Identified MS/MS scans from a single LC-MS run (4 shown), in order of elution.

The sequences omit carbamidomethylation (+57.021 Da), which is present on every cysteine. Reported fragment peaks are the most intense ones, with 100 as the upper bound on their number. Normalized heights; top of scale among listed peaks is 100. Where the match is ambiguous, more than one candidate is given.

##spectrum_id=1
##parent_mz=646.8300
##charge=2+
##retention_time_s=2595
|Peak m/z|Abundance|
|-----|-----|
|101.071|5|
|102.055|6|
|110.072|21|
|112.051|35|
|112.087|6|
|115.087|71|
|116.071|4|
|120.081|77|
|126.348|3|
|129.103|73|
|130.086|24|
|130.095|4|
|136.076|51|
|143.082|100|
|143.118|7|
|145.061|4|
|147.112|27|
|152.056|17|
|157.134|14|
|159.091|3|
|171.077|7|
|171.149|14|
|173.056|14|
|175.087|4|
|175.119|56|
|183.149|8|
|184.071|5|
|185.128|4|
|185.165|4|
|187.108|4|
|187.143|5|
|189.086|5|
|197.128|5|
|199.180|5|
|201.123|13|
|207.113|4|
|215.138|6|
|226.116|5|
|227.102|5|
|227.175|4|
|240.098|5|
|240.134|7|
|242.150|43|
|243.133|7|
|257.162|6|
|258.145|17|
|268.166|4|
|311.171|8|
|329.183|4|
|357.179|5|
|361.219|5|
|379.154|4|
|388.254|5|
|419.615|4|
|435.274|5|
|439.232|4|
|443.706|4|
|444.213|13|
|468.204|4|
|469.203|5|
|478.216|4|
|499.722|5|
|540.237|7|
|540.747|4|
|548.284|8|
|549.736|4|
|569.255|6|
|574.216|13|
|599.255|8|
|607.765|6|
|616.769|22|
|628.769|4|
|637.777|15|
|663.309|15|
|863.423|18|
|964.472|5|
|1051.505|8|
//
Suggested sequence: [Carbamyl]-VVSTSLDCLQK (confident)
Calculated mass: 1291.6442 Da
Order taken from the database: S5-L6, L9-Q10
Assigned peaks: immonium Q at 101.07, a_1 at 115.09, y_1-H2O at 129.10, y_1-NH3 at 130.09, b_1 at 143.08, y_1 at 147.11, b_2 at 242.15, y_2-H2O at 257.16, y_2-NH3 at 258.15, b_3-H2O at 311.17, b_3 at 329.18, y_3 at 388.25, y_4 at 548.28, y_5 at 663.31, y_7 at 863.42, y_8 at 964.47, y_9 at 1051.51

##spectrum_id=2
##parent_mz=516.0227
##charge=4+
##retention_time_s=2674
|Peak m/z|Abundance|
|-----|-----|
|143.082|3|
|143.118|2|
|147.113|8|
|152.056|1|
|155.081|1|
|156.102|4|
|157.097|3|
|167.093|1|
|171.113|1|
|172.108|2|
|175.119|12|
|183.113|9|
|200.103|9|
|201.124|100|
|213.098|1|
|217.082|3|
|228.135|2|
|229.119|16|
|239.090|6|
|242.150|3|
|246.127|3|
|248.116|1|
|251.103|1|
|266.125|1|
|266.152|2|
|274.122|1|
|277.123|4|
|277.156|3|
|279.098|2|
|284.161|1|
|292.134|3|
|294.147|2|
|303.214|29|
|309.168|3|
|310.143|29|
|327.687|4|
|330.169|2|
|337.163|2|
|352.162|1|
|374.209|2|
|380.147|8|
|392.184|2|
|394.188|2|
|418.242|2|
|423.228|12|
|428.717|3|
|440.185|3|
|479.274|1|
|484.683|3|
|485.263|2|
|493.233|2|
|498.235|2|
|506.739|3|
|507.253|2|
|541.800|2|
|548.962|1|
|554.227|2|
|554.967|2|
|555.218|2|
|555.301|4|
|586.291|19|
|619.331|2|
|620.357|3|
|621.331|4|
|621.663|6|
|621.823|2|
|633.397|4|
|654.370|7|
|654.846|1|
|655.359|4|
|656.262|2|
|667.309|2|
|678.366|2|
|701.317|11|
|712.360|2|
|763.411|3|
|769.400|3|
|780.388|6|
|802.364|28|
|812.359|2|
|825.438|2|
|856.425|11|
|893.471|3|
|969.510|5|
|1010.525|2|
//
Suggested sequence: [Carbamyl]-GVAGAHGLLCLLSDHVDKR (confident)
Calculated mass: 2060.0585 Da
Order taken from the database: G1-V2, A3-A5, G7-L8, H15-V16
Assigned peaks: a_2 at 172.11, y_1 at 175.12, b_2 at 200.10, VAG internal at 228.14, GAH internal at 266.13, y_2 at 303.21, y_5(2+) at 327.69, AGAH internal at 337.16, DHV internal at 352.16, y_3 at 418.24, y_7(2+) at 428.72, y_8(2+) at 485.26, y_9(2+) at 541.80, y_14(3+) at 554.97, y_17(3+) at 621.33, y_17(3+)+i at 621.66, y_10(2+) at 621.82, y_5 at 654.37, y_11(2+) at 678.37, y_13(2+) at 763.41, y_6 at 769.40, y_7 at 856.43, y_8 at 969.51

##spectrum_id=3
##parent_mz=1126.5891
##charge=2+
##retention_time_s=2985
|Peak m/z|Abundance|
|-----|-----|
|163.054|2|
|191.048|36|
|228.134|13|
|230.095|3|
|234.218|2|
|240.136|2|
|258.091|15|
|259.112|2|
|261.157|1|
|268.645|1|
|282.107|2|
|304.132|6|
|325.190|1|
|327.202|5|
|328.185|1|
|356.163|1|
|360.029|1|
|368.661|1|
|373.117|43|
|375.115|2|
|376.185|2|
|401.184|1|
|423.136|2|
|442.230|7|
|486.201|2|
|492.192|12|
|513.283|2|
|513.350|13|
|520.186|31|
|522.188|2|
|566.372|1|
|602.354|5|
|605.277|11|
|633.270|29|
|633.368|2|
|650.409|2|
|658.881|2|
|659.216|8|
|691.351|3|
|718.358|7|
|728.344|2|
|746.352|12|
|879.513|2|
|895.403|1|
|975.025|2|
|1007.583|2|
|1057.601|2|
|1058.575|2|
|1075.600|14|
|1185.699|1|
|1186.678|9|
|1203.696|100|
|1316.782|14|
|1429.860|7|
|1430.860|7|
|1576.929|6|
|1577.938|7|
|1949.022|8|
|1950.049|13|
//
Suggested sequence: [Carbamyl]-M[Oxidation]IPCDFLIPVQTQHPIRK (confident)
Calculated mass: 2251.1606 Da
Order taken from the database: C4-D5, P9-V10, T12-Q13, P15-K18
Assigned peaks: a_1 at 163.05, b_1 at 191.05, VQ internal at 228.13, PC-CO internal at 230.10, b_2-CH4SO at 240.14, PC internal at 258.09, b_2 at 304.13, PCD internal at 373.12, DFL internal at 376.19, b_3 at 401.18, CDF internal at 423.14, IPCD internal at 486.20, y_4 at 513.35, PCDF internal at 520.19, y_10(2+) at 602.35, PCDFL internal at 633.27, y_5 at 650.41, PVQTQH internal at 691.35, PCDFLI internal at 746.35, y_7 at 879.51, y_16(2+) at 975.03, y_8 at 1007.58, y_10-NH3 at 1186.68, y_10 at 1203.70, y_11 at 1316.78, y_12 at 1429.86, y_12+i at 1430.86, y_13 at 1576.93, y_13+i at 1577.94, y_16 at 1949.02

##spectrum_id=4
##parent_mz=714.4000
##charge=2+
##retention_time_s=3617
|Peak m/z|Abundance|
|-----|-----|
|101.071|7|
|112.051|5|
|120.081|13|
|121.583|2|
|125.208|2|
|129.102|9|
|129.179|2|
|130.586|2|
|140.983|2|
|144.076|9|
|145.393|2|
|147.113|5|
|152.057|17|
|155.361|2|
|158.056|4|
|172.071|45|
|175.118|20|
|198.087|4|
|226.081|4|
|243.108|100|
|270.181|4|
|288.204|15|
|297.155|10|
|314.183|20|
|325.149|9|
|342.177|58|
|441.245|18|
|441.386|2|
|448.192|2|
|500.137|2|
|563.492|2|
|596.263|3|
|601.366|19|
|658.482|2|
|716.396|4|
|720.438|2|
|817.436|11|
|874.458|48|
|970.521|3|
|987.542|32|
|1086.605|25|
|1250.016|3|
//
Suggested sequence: [Carbamyl]-QAVVLGTDLAELR (confident)
Calculated mass: 1426.7780 Da
Order taken from the database: L9-E11
Assigned peaks: immonium Q at 101.07, a_1 at 144.08, b_1 at 172.07, y_1 at 175.12, b_2-NH3 at 226.08, b_2 at 243.11, AVV internal at 270.18, y_2 at 288.20, a_3 at 314.18, b_3-NH3 at 325.15, b_3 at 342.18, b_4 at 441.25, y_5 at 601.37, y_6 at 716.40, y_7 at 817.44, y_8 at 874.46, y_9-NH3 at 970.52, y_9 at 987.54, y_10 at 1086.61

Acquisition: Species sampled: Homo sapiens. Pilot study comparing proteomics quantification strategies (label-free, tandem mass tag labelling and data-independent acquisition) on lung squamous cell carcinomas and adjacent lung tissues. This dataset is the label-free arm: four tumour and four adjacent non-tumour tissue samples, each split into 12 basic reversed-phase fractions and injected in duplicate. The sample: material: lung tissue; clinical group: lung squamous cell carcinoma tumor; method: label-free LC-MS/MS, Q Exactive, basic reversed-phase fractionation; fraction: bRPLC fraction 04. Digestion of the proteins employed trypsin. How were the ions fragmented? By HCD.